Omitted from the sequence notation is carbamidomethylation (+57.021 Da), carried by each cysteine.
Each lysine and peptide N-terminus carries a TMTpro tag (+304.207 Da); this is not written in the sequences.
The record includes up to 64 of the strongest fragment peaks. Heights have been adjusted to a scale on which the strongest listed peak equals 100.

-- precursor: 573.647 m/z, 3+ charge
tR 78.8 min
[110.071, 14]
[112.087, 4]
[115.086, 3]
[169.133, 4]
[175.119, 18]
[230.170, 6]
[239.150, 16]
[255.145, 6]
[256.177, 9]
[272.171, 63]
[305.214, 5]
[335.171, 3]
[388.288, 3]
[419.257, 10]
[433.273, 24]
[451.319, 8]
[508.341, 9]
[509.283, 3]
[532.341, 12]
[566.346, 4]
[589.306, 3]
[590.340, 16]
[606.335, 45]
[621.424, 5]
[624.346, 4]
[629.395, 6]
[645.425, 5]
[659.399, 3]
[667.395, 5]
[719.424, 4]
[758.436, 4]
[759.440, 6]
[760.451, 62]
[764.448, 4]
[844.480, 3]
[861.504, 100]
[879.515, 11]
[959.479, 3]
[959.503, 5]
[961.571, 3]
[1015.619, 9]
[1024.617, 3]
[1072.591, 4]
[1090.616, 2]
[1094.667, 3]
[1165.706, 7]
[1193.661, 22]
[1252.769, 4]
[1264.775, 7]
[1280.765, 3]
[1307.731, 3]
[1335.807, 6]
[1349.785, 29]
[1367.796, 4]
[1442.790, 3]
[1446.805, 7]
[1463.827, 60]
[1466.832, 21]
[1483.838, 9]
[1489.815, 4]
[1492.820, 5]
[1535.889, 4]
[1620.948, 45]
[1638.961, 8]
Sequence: NILDVRPPAS[Phospho]PR (prob. 99%)
PTMs: phosphorylation on S10
Elemental formula: C66[13C]7H125N20[15N]2O23P
Species: Rattus norvegicus
Peaks accounted for:
y8-98 861.504
y2 272.171
b4 760.451
y6-98 606.335
b10-98 1349.785
y1 175.119
b2 532.341
b1 419.257
internal VR 256.177
b6 1015.619
y2-17 255.145
b3 645.425
whole tag 305.214
immonium R-17 112.087
a9 1252.769
y8 959.479
y5-98 509.283
b7-18 1094.667
b9 1280.765

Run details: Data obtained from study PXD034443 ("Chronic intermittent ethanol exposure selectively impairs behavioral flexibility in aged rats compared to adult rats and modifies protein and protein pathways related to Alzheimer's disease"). The sample was prepared from Rattus norvegicus. Experimental condition: material: hippocampus; time: young adult (8 weeks old at start); extract: phosphopeptide enrichment; tmt mix: ethanol gavage and water gavage rats; fraction: 10. Protein digestion was performed with trypsin. Analysis was carried out on Q Exactive HF.